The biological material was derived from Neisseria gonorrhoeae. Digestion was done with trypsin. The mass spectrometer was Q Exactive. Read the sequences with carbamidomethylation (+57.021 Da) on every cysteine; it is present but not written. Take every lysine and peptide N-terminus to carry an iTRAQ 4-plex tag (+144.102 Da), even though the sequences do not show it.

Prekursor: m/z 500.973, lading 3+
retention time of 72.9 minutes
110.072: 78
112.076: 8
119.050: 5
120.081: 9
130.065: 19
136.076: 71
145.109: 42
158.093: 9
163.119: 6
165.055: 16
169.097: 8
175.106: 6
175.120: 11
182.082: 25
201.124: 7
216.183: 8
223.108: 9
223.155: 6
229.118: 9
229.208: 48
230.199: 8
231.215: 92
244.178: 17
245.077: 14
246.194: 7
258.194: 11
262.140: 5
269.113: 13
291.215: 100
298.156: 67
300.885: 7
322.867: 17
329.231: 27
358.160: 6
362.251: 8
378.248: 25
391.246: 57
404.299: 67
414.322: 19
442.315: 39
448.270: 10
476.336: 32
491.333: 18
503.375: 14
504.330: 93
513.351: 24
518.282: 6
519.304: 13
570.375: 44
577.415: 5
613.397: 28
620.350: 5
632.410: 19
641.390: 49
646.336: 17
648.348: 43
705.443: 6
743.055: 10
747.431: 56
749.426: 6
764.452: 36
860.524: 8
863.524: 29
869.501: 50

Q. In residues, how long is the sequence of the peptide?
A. Number of residues: 10.

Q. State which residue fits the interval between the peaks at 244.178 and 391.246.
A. Taking the difference yields 147.068, in agreement with phenylalanine (F), residue mass 147.068.

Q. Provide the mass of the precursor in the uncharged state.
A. Result 1499.897 Da; calc: (m/z − 1.00728) × 3.

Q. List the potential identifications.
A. VFLHIDEVIK (99%)

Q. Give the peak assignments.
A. 291.215 y1 | 504.330 b3 | 110.072 H immonium | 404.299 y2 | 391.246 b2 | 747.431 y5 | 869.501 b6 | 641.390 b4 | 145.109 intact tag | 476.336 a3 | 613.397 a4 | 632.410 y4 | 244.178 b1 | 245.077 int(DE) | 229.118 int(ID) | 120.081 F immonium | 216.183 a1 | 860.524 y6 | 201.124 int(ID-CO) | 358.160 int(IDE)

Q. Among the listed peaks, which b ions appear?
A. b1, b2, b3, b4 and b6.

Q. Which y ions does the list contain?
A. y1, y2, y4, y5 and y6.

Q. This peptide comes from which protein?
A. DNA topoisomerase 4 subunit A (parC, P48374), residues 411 to 420 (other genes whose proteins hold it: 1).